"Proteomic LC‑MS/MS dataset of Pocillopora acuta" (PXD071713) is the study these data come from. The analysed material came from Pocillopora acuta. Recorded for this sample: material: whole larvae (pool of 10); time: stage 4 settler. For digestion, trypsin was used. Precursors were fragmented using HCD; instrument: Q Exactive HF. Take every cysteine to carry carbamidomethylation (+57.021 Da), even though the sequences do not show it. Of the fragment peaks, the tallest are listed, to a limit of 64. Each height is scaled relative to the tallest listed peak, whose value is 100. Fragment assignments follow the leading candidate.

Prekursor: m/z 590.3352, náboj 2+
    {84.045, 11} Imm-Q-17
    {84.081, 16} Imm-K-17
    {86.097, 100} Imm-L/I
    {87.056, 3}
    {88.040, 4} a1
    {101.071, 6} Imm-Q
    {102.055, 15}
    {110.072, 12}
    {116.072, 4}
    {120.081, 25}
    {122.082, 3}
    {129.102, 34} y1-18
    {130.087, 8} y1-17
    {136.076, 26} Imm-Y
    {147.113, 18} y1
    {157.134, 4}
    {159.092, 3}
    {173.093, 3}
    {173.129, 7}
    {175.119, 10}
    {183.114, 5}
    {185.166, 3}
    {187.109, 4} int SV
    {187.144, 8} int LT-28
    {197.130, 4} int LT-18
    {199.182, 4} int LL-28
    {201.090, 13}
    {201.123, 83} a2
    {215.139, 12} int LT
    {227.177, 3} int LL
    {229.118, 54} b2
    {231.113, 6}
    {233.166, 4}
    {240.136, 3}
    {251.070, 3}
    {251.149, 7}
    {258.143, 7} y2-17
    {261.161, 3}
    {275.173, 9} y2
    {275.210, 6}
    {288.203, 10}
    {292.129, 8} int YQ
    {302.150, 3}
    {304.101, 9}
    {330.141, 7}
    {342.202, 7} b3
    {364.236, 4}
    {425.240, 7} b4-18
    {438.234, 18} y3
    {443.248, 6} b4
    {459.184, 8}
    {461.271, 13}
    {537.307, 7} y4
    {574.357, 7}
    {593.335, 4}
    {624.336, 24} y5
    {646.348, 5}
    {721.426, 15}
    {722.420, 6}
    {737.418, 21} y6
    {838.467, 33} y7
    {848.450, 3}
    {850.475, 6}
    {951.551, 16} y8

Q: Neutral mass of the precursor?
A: 1178.656 Da, found by subtracting 1.00728 from the m/z and multiplying the difference by 2.

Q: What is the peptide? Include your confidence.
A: DLLTLSVYQK
Assignment confidence: 99%

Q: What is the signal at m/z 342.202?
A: m/z 342.202 is b3: the first 3 residues (DLL), charge 1+.

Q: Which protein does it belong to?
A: Cytochrome b-c1 complex subunit 2, mitochondrial (pdam_00005401, A0A3M6U3S5, Pocillopora damicornis), residues 342 to 351 (not unique: other genes encoding it, 1).

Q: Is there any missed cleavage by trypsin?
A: No.